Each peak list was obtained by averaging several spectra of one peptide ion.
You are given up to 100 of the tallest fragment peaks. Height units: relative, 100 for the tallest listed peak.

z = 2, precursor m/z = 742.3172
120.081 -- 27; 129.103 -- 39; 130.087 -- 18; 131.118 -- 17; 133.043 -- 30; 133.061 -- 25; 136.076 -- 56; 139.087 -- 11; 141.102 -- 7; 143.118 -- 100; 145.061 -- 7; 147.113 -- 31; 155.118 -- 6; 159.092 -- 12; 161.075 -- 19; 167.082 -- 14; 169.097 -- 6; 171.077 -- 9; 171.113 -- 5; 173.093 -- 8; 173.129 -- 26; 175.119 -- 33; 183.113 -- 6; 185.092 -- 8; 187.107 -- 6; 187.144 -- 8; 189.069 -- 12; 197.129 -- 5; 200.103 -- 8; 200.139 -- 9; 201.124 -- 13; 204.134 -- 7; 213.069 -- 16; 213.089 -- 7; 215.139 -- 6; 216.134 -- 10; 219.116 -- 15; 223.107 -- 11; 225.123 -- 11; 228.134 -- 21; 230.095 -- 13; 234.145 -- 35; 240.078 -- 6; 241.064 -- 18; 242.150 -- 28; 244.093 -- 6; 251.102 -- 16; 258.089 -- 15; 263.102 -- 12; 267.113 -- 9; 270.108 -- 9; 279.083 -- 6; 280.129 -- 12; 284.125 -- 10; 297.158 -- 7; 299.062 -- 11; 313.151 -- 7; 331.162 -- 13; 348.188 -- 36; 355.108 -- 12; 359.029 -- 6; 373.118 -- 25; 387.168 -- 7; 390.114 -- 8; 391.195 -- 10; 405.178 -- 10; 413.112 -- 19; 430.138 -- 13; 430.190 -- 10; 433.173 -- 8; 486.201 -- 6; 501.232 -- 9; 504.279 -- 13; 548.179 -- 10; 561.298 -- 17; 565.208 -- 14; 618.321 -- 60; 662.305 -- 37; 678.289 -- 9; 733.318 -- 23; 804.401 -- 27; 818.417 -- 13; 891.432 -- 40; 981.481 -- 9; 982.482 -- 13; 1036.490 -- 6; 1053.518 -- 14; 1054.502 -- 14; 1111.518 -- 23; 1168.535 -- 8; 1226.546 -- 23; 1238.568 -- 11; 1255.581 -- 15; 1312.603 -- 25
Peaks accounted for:
  147.113 y1
  234.145 y2
  348.188 y3
  504.279 y5
  561.298 y6
  618.321 y7
  804.401 y8
  891.432 y9
  1054.502 y10
  1111.518 y11
  1226.546 y12
  662.305 y13^2
  258.089 b2
  373.118 b3
  430.138 b4
  129.103 y1-H2O
  130.087 y1-NH3
  216.134 y2-H2O
  331.162 y3-NH3
  1036.490 y10-H2O
  240.078 b2-H2O
  355.108 b3-H2O
  413.112 b4-NH3
  133.043 a1
  230.095 a2
  733.318 prec-H2O^2
  185.092 internal PN[Deamidated]-CO
  213.089 internal PN[Deamidated]
  223.107 internal YS-CO
  251.102 internal YS
  270.108 internal PN[Deamidated]G
  433.173 internal PN[Deamidated]GY
  136.076 imm(Y)
  159.092 imm(W)
Best match: C[Carbamidomethyl]PN[Deamidated]GYSWGGGVNSK
Reliability: secure
Mods: carbamidomethylation on C1 and deamidation on N3; Theoretical neutral mass: 1482.6198 Da; Order taken from the database: G10-V11

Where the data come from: Organism of origin: Escherichia coli. Fragmentation used: HCD.